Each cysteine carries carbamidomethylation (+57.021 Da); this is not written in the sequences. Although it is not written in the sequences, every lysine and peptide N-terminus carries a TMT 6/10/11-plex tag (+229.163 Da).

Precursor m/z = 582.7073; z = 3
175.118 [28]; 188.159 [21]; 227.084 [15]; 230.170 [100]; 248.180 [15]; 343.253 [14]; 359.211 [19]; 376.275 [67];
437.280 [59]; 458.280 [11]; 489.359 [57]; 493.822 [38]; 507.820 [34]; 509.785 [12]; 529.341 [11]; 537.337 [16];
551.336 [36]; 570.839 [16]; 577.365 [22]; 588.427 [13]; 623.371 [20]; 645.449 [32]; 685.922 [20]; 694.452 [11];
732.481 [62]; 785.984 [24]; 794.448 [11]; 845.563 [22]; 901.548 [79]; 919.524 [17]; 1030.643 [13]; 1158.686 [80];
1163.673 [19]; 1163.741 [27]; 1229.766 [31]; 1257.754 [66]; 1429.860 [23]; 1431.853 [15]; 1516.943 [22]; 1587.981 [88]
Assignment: EKGQLSGVIK (99%)
Mods: only the fixed ones; Precursor error: -1.1 ppm; Cleavages seen: 8 of 9; Precursor neutral mass: 1745.100 Da
Peak identities:
376.275,y1
489.359,y2
588.427,y3
645.449,y4
732.481,y5
845.563,y6
1030.643,y8
694.452,y9 2+
359.211,b1
901.548,b4
507.820,b5 2+
551.336,b6 2+
1158.686,b7
1257.754,b8
685.922,b9 2+
570.839,b7-H2O 2+
1229.766,a8
230.170,whole tag

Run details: Proteins were subjected to digestion with trypsin. Spectrometer: Orbitrap Fusion Lumos.